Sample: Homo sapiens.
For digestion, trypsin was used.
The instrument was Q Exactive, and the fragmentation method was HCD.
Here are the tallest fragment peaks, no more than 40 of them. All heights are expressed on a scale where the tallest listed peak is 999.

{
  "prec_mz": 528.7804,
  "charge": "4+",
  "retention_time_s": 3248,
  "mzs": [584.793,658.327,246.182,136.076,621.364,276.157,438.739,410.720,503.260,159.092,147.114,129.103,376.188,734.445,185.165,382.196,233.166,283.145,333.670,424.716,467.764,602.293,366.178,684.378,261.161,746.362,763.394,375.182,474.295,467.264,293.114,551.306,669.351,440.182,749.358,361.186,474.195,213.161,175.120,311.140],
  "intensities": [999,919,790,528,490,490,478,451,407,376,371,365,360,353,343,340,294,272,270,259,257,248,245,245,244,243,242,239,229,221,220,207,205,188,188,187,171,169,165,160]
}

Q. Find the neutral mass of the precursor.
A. Computed: 2111.092 Da. Method: (m/z − 1.00728) × 4.

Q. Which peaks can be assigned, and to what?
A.
| m/z | ion |
|---|---|
| 175.120 | y1 +R |
| 551.306 | y4 +YRG |
| 276.157 | y4^2 |
| 333.670 | y5^2 +N(+0.98) |
| 763.394 | y6 +P |
| 382.196 | y6^2 |
| 438.739 | y7^2 +L |
| 503.260 | y8^2 +E |
| 584.793 | y9^2 +Y |
| 658.327 | y10^2 +F |
| 213.161 | b2 +VL |
| 684.378 | b6 |
| 746.362 | y6-NH3 |
| 185.165 | a2 |
| 233.166 | IF-CO internal |
| 261.161 | IF internal |
| 283.145 | FY-CO internal |
| 293.114 | YE internal |
| 311.140 | FY internal |
| 440.182 | FYE internal |
| 136.076 | immonium Y |
| 159.092 | immonium W |

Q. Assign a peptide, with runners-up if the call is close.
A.
1. VLEGVWIFYELPN(+0.98)YRGR [99%]

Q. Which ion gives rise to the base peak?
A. The peak at m/z 584.793 comes from y9^2, that is, the last 9 residues (YELPNYRGR), charge 2+.

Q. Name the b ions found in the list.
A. b2 and b6.

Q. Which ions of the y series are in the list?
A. y1, y4, y5, y6, y7, y8, y9 and y10.

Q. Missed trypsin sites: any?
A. 1 left uncut: after R15.